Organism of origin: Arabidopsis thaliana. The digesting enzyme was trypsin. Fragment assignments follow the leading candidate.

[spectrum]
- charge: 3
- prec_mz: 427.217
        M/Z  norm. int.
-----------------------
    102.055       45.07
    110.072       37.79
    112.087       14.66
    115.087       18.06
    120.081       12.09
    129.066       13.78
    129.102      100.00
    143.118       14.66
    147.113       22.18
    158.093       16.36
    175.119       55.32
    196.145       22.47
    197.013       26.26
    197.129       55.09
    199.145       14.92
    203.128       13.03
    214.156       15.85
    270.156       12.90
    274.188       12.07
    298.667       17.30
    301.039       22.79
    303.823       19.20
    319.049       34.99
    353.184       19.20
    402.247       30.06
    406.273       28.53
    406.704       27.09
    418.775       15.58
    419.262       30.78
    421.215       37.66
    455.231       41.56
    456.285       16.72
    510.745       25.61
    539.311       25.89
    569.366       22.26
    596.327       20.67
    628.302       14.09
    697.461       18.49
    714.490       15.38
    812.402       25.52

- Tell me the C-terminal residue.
  Arginine, written R.

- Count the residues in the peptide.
  Length: 11 residues.

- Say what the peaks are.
  175.12  y1
274.19  y2
402.25  y3
539.31  y4
270.16  y4(2+)
596.33  y5
298.67  y5(2+)
812.40  y7
406.70  y7(2+)
455.23  y8(2+)
303.82  y8(3+)
158.09  y1-17
510.75  y9-18(2+)
353.18  b3-18
214.16  a2
421.22  precursor-18(3+)
102.06  imm E
110.07  imm H
112.09  imm R-17

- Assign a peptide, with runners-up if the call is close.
  QIEPSEGHQVR (confidence 99%)